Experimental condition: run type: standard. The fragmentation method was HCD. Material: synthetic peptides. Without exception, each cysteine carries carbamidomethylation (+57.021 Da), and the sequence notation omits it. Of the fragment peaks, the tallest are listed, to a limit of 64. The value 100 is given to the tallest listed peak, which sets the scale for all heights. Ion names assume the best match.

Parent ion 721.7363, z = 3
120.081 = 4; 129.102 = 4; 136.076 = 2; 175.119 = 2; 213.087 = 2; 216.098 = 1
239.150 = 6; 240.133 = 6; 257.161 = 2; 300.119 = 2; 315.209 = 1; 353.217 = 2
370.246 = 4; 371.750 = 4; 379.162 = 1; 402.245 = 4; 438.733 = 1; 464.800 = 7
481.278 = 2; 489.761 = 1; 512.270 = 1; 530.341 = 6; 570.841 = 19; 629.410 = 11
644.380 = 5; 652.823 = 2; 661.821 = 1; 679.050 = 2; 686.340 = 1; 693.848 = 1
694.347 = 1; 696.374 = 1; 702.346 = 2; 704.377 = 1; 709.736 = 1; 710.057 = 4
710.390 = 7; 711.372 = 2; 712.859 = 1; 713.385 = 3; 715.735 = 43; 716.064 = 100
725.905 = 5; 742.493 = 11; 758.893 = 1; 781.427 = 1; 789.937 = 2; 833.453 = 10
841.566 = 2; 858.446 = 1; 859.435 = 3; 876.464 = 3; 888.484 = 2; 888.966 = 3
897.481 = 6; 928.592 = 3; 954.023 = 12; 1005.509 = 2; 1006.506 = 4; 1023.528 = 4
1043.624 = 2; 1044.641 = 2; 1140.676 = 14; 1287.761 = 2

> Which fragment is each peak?
y1 = 175.12 | y3 = 402.25 | y4 = 530.34 | y5 = 629.41 | y5(2+) = 315.21 | y6 = 742.49 | y6(2+) = 371.75 | y7 = 841.57 | y8 = 928.59 | y8(2+) = 464.80 | y9 = 1043.62 | y10 = 1140.68 | y10(2+) = 570.84 | y11(2+) = 644.38 | y12(2+) = 725.91 | y13(2+) = 789.94 | y14(2+) = 833.45 | y15(2+) = 897.48 | y16(2+) = 954.02 | y17(3+) = 679.05 | b2 = 257.16 | b3 = 370.25 | b7 = 876.46 | b7(2+) = 438.73 | b8 = 1023.53 | b8(2+) = 512.27 | b11(2+) = 661.82 | y13-NH3(2+) = 781.43 | y15-H2O(2+) = 888.48 | y15-NH3(2+) = 888.97 | b2-H2O = 239.15 | b2-NH3 = 240.13 | b2-H2O(2+) = 120.08 | b3-NH3 = 353.22 | b4-NH3 = 481.28 | b6-NH3 = 696.37 | b7-H2O = 858.45 | b7-NH3 = 859.44 | b8-H2O = 1005.51 | b8-NH3 = 1006.51 | b11-H2O(2+) = 652.82 | b12-H2O(2+) = 702.35 | b13-H2O(2+) = 758.89 | precursor-H2O(3+) = 715.74 | precursor-NH3(3+) = 716.06 | int. PD = 213.09 | int. QS = 216.10 | int. PDS = 300.12 | int. SQY = 379.16 | imm Y = 136.08

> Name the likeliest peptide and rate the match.
QKLQSQYFPDSVIVKNIR, 99%